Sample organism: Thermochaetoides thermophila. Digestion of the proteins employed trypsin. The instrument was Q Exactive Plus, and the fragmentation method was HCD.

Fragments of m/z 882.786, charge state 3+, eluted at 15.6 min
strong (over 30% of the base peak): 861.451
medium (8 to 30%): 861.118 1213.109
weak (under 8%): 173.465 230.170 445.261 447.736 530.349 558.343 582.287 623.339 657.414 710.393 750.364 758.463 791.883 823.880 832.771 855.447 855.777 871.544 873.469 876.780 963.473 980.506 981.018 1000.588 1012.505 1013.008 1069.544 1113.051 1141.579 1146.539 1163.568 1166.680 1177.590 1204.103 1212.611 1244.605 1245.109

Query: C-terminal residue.
Lysine [K].

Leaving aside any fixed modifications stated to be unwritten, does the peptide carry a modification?
Yes. What should be reported: a TMT 6/10/11-plex tag on the N-terminus, oxidation on M9, carbamidomethylation on C18 and a TMT 6/10/11-plex tag on K20.

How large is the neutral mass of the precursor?
Take the m/z, subtract 1.00728, multiply what remains by 3, and you get 2645.336 Da.

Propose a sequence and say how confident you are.
[TMT6plex]-AGSIVTIEM[Oxidation]HAQPGDRDC[Carbamidomethyl]SK[TMT6plex]
Confidence in the match: very high

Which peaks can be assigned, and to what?
230.170 (cleaved tag) | 445.261 (b3) | 447.736 (y5²⁺) | 530.349 (a4) | 558.343 (b4) | 582.287 (y8²⁺) | 623.339 (y3) | 657.414 (b5) | 750.364 (y11²⁺) | 758.463 (b6) | 791.883 (y12-CH4SO²⁺) | 823.880 (y12²⁺) | 861.451 (precursor-CH4SO³⁺) | 871.544 (b7) | 876.780 (precursor-H2O³⁺) | 1000.588 (b8) | 1012.505 (b17²⁺) | 1146.539 (y8-NH3) | 1163.568 (y8)

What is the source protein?
lytic cellulose monooxygenase (C4-dehydrogenating) (CTHT_0022130, G0S408, Chaetomium thermophilum), residues 72 to 91.